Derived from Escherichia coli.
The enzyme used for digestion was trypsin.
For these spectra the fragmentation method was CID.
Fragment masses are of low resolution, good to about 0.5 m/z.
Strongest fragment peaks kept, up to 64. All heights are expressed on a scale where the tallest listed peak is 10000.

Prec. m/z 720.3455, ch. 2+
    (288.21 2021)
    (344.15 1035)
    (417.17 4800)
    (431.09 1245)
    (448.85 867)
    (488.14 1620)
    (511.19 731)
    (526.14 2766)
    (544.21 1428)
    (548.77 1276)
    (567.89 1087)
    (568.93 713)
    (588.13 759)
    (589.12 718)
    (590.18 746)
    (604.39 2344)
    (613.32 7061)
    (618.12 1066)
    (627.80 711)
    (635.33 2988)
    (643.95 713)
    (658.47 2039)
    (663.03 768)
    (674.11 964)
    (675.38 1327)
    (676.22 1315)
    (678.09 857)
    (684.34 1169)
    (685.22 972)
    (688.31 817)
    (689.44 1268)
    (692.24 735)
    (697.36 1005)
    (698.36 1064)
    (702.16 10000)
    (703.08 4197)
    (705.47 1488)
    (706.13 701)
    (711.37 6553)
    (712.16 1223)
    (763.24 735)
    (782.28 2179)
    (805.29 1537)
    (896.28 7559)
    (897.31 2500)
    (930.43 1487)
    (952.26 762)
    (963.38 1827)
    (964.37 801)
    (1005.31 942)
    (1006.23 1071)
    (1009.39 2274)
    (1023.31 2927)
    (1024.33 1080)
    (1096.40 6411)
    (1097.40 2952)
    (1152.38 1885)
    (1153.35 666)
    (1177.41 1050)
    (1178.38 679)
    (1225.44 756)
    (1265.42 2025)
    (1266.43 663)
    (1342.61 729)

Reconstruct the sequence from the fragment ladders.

With m/z 720.3455 and charge 2+, the precursor has a neutral mass of 1438.676 Da.

The y series goes from the C-terminus, and its starting value is water plus a proton (19.018):
y2 288.21: +269.19 = a gap that fits L/I + R (order open)
y3 417.17: +128.96 = E
y4 488.14: +70.97 = A
y5 635.33: +147.19 = F
y6 782.28: +146.95 = possibly F, or M(+15.99)
y7 896.28: +114.00 = N
y8 1009.39: +113.11 = L/I
y9 1096.40: +87.01 = S
y10 1225.44: +129.04 = E
The whole peptide (MH+) lies 214.24 above the last y ion, matching a gap that fits D + V, or L/I + T (order open)

In the b series, reading runs from the N-terminus and begins at a proton (1.007):
b? 344.15: +343.14 = a gap, left open
b? 431.09: +86.94 = S
b? 544.21: +113.12 = L/I
b? 805.29: +261.08 = a gap that fits C(+57.02) + T, or F + N, or M(+15.99) + N (order open)
b? 952.26: +146.97 = F
b? 1023.31: +71.05 = A
b? 1152.38: +129.07 = E
b? 1265.42: +113.04 = L/I
Gap between the last b ion and the whole peptide (MH+, less water): 156.25 = R

Result: <gap 214.24>ESLN<gap 146.95>FAELR, incomplete where a mass is shown. L is written for L/I.

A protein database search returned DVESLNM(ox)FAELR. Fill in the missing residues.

Gap 214.24 -> DV (214.095)
Gap 146.95 -> M(ox) (147.035)
Total: 1438.676 Da calculated, 1438.676 Da from the precursor.

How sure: 99%
Peak labels:
- y2+, 288.21
- b3+, 344.15
- y3+, 417.17
- b4+, 431.09
- y7++, 448.85
- y4+, 488.14
- b5-H2O+, 526.14
- b5+, 544.21
- y9++, 548.77
- y10-H2O++, 604.39
- y10++, 613.32
- y5+, 635.33
- y11++, 663.03
- p-H2O++, 711.37
- y6+, 782.28
- b7+, 805.29
- y7+, 896.28
- y7+ 13C, 897.31
- b8+, 952.26
- b9-H2O+, 1005.31
- b9-NH3+, 1006.23
- y8+, 1009.39
- b9+, 1023.31
- b9+ 13C, 1024.33
- y9+, 1096.40
- y9+ 13C, 1097.40
- b10+, 1152.38
- b10+ 13C, 1153.35
- y10+, 1225.44
- b11+, 1265.42
- b11+ 13C, 1266.43